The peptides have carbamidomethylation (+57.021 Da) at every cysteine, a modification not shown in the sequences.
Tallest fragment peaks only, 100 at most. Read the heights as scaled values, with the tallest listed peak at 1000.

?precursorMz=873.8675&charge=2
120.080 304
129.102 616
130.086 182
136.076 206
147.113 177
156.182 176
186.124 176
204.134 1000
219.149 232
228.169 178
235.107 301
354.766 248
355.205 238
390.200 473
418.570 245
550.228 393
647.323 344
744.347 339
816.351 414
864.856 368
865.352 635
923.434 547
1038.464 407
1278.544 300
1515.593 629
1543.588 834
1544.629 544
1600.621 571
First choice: DFIRDFENCCGEGK (confident)
Elemental formula: C72H107N21O26S2
Calculated mass: 1745.7138 Da
Precursor error: +3.8 ppm
Matched intensity: 72%
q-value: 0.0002
Protein: Fructose-6-phosphate aldolase (ANACAC_02723, B0MGK5)
Protein positions: 208-221
Measured neutral mass: 1745.720 Da
Fragment matches:
| m/z | ion |
|---|---|
| 120.08 | immonium F |
| 129.10 | y1-H2O |
| 130.09 | y1-NH3 |
| 147.11 | y1 |
| 186.12 | y2-H2O |
| 204.13 | y2 |
| 235.11 | a2 |
| 390.20 | y4 |
| 550.23 | y5 |
| 647.32 | b5 |
| 816.35 | y13++ |
| 864.86 | parent-H2O++ |
| 865.35 | parent-NH3++ |
| 923.43 | b7 |
| 1515.59 | a12 |
| 1543.59 | b12 |
| 1600.62 | b13 |

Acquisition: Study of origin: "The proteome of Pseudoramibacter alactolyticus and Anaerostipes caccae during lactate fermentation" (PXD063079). Species listed for the study: Anaerostipes caccae and Pseudoramibacter alactolyticus. The peptides result from digestion with trypsin. For these measurements the instrument was Q Exactive and fragmentation was done by HCD.